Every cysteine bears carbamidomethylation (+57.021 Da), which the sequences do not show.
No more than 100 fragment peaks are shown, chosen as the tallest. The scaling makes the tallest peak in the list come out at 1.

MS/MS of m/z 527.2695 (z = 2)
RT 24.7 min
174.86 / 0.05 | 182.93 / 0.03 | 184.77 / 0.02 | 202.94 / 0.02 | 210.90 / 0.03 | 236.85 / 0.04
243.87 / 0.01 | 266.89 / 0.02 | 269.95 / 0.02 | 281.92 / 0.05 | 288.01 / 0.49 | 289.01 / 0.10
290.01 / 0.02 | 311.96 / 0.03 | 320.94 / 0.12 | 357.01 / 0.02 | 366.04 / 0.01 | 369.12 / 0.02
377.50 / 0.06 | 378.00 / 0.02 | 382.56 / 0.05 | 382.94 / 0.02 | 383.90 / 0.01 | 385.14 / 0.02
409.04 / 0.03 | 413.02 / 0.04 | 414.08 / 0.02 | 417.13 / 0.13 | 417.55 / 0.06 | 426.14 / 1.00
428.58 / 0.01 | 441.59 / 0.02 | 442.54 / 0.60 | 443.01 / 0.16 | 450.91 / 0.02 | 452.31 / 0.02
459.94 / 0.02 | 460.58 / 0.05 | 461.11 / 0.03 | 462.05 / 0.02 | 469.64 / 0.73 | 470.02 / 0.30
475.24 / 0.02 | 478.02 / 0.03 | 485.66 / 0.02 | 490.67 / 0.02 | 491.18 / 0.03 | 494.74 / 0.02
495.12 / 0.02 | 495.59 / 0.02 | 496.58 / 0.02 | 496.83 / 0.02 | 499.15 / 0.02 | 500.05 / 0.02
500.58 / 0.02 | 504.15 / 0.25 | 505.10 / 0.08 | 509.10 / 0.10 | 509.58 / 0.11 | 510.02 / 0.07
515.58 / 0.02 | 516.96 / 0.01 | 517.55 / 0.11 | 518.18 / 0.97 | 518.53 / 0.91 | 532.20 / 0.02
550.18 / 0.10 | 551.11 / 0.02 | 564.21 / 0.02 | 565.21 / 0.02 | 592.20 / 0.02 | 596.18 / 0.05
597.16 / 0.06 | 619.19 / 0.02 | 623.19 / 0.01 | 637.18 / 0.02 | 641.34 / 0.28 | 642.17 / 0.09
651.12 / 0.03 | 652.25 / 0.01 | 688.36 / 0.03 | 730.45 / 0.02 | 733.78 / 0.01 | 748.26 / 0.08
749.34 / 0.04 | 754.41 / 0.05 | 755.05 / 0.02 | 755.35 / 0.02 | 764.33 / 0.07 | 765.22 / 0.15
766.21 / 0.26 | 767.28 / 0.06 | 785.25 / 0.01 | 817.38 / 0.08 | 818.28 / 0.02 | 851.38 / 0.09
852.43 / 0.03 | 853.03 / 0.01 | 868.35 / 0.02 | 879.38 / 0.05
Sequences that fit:
  DSPLHSEIR	99%
Molecular formula: C44H72N14O16 | Monoisotopic mass: 1052.5251 Da | Explained intensity: 54% | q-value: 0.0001
Explained peaks:
- 202.94: b2
- 281.92: b3-H2O
- 288.01: y2
- 320.94: y5^2
- 413.02: b4
- 417.13: y3
- 426.14: y7^2
- 469.64: y8^2
- 504.15: y4
- 505.10: y4+i
- 518.18: parent-H2O^2
- 532.20: b5-H2O
- 550.18: b5
- 551.11: b5+i
- 641.34: y5
- 642.17: y5+i
- 748.26: b7-H2O
- 749.34: b7-H2O+i
- 754.41: y6
- 766.21: b7
- 767.28: b7+i
- 851.38: y7
- 852.43: y7+i
- 879.38: b8

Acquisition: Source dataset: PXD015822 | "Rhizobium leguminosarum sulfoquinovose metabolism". organism=Rhizobium cf. leguminosarum. Experimental condition: material: whole cell lysate; treatment: sulfoquinovose. Proteins were digested with trypsin. Mass spectrometer: LTQ Orbitrap Elite. Fragmentation method: CID. MS2 resolution: low (0.5 m/z tolerance).